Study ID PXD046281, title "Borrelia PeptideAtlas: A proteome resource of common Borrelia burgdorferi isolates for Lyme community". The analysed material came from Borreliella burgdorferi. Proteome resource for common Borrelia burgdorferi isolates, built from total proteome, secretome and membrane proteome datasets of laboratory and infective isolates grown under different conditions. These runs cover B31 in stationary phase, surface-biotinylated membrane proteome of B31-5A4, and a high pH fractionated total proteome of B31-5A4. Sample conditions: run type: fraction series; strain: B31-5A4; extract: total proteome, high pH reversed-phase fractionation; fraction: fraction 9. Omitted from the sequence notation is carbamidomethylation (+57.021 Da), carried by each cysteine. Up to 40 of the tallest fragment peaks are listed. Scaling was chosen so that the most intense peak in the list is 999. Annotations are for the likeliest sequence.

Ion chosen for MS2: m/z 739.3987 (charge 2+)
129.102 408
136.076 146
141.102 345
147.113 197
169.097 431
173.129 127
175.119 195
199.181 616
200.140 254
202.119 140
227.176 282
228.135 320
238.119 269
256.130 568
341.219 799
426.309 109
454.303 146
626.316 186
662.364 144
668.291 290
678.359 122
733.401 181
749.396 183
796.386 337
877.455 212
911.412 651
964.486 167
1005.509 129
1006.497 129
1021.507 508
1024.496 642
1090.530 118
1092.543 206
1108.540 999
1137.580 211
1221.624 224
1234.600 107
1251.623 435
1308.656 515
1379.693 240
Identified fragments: none
Putative IDs: unassigned
Neutral mass: 1476.783 Da